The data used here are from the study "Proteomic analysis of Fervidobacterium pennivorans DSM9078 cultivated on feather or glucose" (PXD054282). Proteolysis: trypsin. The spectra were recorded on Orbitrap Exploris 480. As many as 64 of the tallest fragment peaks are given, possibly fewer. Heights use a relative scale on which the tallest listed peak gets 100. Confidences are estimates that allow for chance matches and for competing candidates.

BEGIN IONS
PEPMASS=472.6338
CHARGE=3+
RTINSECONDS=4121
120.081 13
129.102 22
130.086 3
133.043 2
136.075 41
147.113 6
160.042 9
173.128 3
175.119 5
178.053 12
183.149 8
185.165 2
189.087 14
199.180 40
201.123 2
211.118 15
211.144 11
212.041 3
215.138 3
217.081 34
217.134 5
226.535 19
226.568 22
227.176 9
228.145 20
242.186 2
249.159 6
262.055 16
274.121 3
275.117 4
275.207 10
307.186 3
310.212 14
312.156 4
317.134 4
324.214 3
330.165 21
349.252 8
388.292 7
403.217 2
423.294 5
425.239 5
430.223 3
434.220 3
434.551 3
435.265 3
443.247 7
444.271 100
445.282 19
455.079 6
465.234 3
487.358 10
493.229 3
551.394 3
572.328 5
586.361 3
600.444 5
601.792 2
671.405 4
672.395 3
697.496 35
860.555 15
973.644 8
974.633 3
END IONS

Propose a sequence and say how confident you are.
1. LISELYPIVIKK 99%

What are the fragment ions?
147.113,y1
275.207,y2
388.292,y3
487.358,y4
600.444,y5
697.496,y6
349.252,y6^2+
860.555,y7
973.644,y8
227.176,b2
443.247,b4
129.102,y1-H2O
130.086,y1-NH3
586.361,y10-H2O^2+
425.239,b4-H2O
199.180,a2
310.212,int PIV
312.156,int ISE-H2O
330.165,int ISE
423.294,int PIVI
493.229,int SELY
551.394,int PIVIK
136.075,imm(Y)

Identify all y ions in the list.
y1, y2, y3, y4, y5, y6, y7 and y8.

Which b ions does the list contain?
b2 and b4.